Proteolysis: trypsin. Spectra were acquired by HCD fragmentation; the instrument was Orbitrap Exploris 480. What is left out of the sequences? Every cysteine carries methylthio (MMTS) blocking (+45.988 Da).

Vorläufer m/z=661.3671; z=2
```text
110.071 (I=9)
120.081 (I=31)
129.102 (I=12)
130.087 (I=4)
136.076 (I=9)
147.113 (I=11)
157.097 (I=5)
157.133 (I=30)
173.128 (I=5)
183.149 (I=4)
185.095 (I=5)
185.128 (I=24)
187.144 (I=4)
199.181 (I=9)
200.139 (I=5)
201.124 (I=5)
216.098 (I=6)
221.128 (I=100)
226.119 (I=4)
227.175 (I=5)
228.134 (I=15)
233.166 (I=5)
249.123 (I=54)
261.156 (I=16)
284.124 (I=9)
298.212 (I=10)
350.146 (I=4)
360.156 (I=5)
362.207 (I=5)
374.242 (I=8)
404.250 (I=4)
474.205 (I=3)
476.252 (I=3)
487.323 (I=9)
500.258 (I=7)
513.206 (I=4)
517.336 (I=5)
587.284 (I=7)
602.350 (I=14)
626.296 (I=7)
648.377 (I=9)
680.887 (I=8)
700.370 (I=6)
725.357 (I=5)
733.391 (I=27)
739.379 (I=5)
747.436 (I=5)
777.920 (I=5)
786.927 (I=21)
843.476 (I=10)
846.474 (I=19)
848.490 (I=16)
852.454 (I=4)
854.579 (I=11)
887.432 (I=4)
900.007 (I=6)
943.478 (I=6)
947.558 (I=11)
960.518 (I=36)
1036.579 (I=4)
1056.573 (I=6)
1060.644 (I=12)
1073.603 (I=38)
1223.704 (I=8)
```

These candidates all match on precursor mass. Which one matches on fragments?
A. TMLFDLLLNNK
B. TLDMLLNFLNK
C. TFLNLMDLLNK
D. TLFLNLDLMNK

C
b and y ions matched in the spectrum: 2 for A, 3 for B, 12 for C and 5 for D.

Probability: 99%
Explained peaks: 221.128 a2; 249.123 b2; 1073.603 y9; 960.518 y8; 120.081 Imm-F; 733.391 y6; 846.474 y7; 261.156 y2; 228.134 int(LN); 602.350 y5; 129.102 y1-H2O; 147.113 y1; 199.181 int(LL-CO); 487.323 y4; 374.242 y3; 1056.573 y9-NH3; 362.207 b3; 360.156 int(LMD); 200.139 int(LN-CO); 227.175 int(LL); 130.087 y1-NH3; 476.252 b4; 474.205 int(NLMD)